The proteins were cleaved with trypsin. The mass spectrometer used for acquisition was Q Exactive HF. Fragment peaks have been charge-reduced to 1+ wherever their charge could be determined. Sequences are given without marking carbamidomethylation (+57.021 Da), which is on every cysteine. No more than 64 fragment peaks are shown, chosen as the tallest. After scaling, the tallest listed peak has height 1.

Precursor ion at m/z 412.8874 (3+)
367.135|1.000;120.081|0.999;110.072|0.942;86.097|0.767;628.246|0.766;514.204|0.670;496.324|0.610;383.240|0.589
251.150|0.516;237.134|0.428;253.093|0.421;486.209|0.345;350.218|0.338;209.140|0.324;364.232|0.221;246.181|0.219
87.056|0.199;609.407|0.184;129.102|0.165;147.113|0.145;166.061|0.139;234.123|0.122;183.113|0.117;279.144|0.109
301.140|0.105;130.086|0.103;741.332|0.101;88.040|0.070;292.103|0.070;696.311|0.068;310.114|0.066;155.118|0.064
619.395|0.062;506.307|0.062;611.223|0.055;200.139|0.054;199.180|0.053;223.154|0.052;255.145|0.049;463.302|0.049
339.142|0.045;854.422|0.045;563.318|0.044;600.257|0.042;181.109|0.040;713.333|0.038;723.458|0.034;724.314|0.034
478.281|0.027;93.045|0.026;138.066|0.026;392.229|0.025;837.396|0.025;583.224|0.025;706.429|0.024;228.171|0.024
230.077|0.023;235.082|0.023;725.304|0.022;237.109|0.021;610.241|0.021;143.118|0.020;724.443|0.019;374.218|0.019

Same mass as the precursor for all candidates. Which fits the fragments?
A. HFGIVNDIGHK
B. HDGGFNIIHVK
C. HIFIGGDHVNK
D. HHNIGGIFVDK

(B)
Matches (b and y ions) = 1 for A, 13 for B, 2 for C and 3 for D.

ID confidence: 0.99
What each peak is:
ion	m/z
imm L/I	86.097
imm N	87.056
imm D	88.040
imm H	110.072
imm F	120.081
y1-H2O	129.102
y1-NH3	130.086
y1	147.113
HV-CO internal	209.140
IH-CO internal	223.154
y2-H2O	228.171
DGG internal	230.077
b2-H2O	235.082
HV internal	237.134
y2	246.181
IH internal	251.150
b2	253.093
b3-H2O	292.103
b3	310.114
a4	339.142
IHV internal	350.218
IIH internal	364.232
b4	367.135
y3	383.240
IIHV internal	463.302
a5	486.209
y4	496.324
b5	514.204
y5	609.407
b6-H2O	610.241
b6-NH3	611.223
b6	628.246
y6-NH3	706.429
a7	713.333
y6	723.458
b7	741.332
b8-NH3	837.396
b8	854.422